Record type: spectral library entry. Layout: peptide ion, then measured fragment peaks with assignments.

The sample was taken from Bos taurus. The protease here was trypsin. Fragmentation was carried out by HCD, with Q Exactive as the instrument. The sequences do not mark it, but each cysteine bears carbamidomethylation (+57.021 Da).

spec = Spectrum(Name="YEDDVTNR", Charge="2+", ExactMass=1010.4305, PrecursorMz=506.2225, peaks=[(143.1184, 170), (173.1285, 855), (175.1203, 230, "y1"), (199.0719, 138), (201.1236, 152), (207.1137, 185), (216.8106, 999), (263.1074, 106), (265.1178, 539, "a2"), (276.1683, 115), (293.1122, 99, "b2"), (303.9884, 293), (330.2698, 93), (390.2110, 135, "y3"), (405.2119, 134), (419.9953, 106), (482.1713, 166), (486.1946, 105), (489.2756, 263, "y4"), (491.1750, 119), (542.2520, 167), (604.3092, 229, "y5"), (605.3221, 135), (606.3264, 168), (693.3657, 222), (719.3324, 785, "y6"), (848.3745, 288, "y7"), (853.4109, 130)])
Est. probability: 0.99

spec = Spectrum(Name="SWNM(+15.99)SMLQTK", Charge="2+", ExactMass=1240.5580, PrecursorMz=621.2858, peaks=[(143.0815, 185), (147.1128, 236, "y1"), (155.0812, 84), (159.0915, 153, "immonium W"), (171.1130, 91), (173.0920, 130), (175.1191, 207), (187.0869, 337), (187.1079, 256), (197.1283, 83), (199.1801, 85), (201.0867, 97), (201.1233, 111), (213.0868, 79), (215.1399, 133), (215.9702, 246), (215.9964, 704), (217.0824, 105), (225.1226, 79), (230.1136, 85), (230.1499, 91, "y2-H2O"), (242.1503, 187), (246.1236, 999, "a2"), (248.1605, 259, "y2"), (272.1251, 232), (274.1183, 649, "b2"), (276.1552, 85), (303.9685, 154), (304.0086, 146), (358.2077, 104, "y3-H2O"), (359.1931, 84, "y3-NH3"), (376.2169, 153, "y3"), (385.2072, 135), (387.2786, 85), (388.1625, 116, "b3"), (458.3068, 114), (489.3040, 201, "y4"), (506.7757, 316), (514.2571, 93), (520.7184, 79), (532.2422, 151), (569.2550, 80, "y9-NH3++"), (643.2991, 87), (646.3331, 126), (707.3739, 444, "y6"), (716.8640, 97), (719.3686, 85), (771.4074, 162), (790.3986, 136), (806.3683, 148), (824.4207, 93), (830.4301, 80), (854.4059, 154, "y7"), (877.3932, 155), (887.4353, 105), (901.4704, 143), (902.4882, 101), (904.4537, 424, "y8-CH4SO"), (950.4415, 84, "y8-H2O"), (951.4254, 167, "y8-NH3"), (968.4517, 566, "y8"), (1000.5429, 227), (1063.4738, 102), (1178.4877, 166)])
Est. probability: 0.98